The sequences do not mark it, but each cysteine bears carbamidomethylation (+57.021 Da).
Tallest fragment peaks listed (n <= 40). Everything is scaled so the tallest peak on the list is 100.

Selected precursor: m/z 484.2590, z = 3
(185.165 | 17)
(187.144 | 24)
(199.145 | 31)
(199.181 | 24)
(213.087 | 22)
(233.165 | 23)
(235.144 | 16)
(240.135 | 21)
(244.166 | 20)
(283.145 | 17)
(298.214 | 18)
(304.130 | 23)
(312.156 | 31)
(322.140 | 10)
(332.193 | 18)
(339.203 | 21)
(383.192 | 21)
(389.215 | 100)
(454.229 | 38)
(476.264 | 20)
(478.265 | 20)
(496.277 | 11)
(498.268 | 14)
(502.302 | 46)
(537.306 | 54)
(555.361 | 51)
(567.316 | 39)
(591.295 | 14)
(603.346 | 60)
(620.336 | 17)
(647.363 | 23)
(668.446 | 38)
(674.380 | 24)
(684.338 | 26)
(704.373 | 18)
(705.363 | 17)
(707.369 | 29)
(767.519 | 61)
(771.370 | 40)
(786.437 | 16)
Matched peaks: 478.265 -> b5-H2O+; 496.277 -> b5+; 537.306 -> y5+; 567.316 -> b6+; 684.338 -> y6+; 707.369 -> y7-CH4SO+; 771.370 -> y7+
Best match: IPDVAALSM[Oxidation]GFSVK (0.90)
Mass error: +1.0 ppm
Bonds covered: 5 of 13
Protein match: Renin receptor (ATP6AP2, O75787)
Another precursor seems to contribute: VVVLGLLPR (2+), giving 199.145 -> b2+; 298.214 -> b3+; 555.361 -> y5+; 668.446 -> y6+; 767.519 -> y7+

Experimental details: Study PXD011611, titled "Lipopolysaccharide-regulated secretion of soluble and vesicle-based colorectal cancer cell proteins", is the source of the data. The sample was taken from Homo sapiens. Six colorectal cancer cell lines were exposed to lipopolysaccharide or left untreated to mimic perioperative bacterial product exposure. Their secretomes were split into soluble and extracellular vesicle fractions and profiled by label-free proteomics. Conditioned medium collected after 18 h ± LPS, concentrated, ultracentrifuged into EV pellet and soluble fraction; SDS-PAGE, lanes cut in 3 slices, in-gel trypsin digestion; nanoLC C18 60 min gradient, Q Exactive top-10 HCD DDA. Recorded for this sample: health: colorectal cancer. Proteolysis was carried out with trypsin. Acquisition: HCD on Q Exactive.